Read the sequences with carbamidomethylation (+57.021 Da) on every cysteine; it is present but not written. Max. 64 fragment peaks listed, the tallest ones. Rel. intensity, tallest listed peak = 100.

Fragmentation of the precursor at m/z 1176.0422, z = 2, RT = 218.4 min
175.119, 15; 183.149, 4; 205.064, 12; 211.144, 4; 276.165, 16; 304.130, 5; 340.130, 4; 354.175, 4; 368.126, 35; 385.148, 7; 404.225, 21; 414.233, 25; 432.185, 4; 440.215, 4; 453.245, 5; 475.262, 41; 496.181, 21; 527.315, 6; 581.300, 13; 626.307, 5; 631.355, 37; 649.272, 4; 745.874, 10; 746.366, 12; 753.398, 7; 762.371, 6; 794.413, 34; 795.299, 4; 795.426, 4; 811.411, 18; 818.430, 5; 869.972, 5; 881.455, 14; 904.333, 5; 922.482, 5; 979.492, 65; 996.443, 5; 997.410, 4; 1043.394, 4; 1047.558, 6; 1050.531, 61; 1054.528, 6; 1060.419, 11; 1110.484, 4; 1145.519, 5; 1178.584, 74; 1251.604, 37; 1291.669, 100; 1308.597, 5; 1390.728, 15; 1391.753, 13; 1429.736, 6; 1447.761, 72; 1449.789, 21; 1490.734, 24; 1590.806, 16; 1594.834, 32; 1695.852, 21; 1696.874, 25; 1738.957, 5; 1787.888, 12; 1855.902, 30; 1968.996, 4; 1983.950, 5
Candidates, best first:
1. M(+15.99)GYQCTFGVLQAGQYGVAQTR (very strong)
Theoretical neutral mass: 2350.0834 Da
Precursor mass error: -5.8 ppm
Explained intensity: 68%
Bond coverage: 18 of 20
Species: Homo sapiens
Interpreted peaks: 175.12: y1+ +R, 276.17: y2+ +T, 404.23: y3+ +Q, 475.26: y4+ +A, 631.36: y6+ +GV, 794.41: y7+ +Y, 922.48: y8+ +Q, 979.49: y9+ +G, 1050.53: y10+ +A, 1178.58: y11+ +Q, 1291.67: y12+ +L, 1390.73: y13+ +V, 1447.76: y14+ +G, 1594.83: y15+ +F, 1695.85: y16+ +T, 1855.90: y17+ +C, 1983.95: y18+ +Q, 205.06: b2+ +M(+15.99)G, 368.13: b3+ +Y, 496.18: b4+ +Q, 904.33: b7+ +CTF, 1060.42: b9+ +GV, 1429.74: y14-H2O+, 304.13: b3-CH4SO+, 432.19: b4-CH4SO+, 1043.39: b9-NH3+, 1308.60: b12-CH4SO+, 340.13: a3+

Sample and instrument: Source species: Homo sapiens. Peptides were produced with trypsin as the protease. Frag. method: HCD.